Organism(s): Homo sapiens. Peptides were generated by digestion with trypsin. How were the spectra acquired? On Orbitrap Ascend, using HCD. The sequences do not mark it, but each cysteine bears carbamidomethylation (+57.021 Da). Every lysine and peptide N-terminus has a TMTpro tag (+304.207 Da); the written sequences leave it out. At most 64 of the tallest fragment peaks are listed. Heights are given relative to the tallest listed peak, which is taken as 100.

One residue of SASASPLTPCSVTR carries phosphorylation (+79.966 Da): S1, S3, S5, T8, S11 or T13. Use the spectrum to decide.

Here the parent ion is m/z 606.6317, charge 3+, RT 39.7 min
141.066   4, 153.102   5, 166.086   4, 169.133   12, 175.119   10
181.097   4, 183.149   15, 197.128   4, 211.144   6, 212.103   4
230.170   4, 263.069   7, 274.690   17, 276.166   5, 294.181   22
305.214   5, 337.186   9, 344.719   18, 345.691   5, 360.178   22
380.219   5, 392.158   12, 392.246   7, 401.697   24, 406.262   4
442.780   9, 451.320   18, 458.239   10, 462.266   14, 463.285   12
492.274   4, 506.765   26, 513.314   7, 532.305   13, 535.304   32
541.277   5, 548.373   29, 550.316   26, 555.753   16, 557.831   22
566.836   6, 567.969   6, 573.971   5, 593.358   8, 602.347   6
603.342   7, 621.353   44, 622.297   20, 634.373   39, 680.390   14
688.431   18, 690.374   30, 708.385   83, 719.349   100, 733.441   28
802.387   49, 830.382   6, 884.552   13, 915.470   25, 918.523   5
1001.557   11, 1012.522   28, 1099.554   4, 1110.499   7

The peptide is SASASPLT(+79.97)PCSVTR, with the modification on T8. The observation of y9 2+ at 555.753, b5 at 708.385 and y9 at 1110.499 is consistent with T8 and inconsistent with S5. The ion evidence from y6 2+ at 360.178, y5 at 622.297 and y6 at 719.349 matches a modified T8 and not a modification on S11. The site that agrees with b3 at 550.316, b4 at 621.353 and b5 at 708.385 is T8 and not S3.

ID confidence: 99%
Labelled peaks: 175.12 (y1), 183.15 (internal-PL-CO), 211.14 (internal-PL), 276.17 (y2), 305.21 (intact tag), 360.18 (y6 2+), 392.16 (internal-PLT(+79.97)), 392.25 (b1), 401.70 (y7-H3PO4 2+), 458.24 (y8-H3PO4 2+), 462.27 (y4), 463.29 (b2), 506.77 (y9-H3PO4 2+), 532.31 (b3-H2O), 550.32 (b3), 555.75 (y9 2+), 573.97 (precursor-H3PO4 3+), 593.36 (a4), 603.34 (b4-H2O), 621.35 (b4), 622.30 (y5), 680.39 (a5), 690.37 (b5-H2O), 708.39 (b5), 719.35 (y6), 802.39 (y7-H3PO4), 915.47 (y8-H3PO4), 918.52 (b7), 1001.56 (b8-H3PO4), 1012.52 (y9-H3PO4), 1110.50 (y9)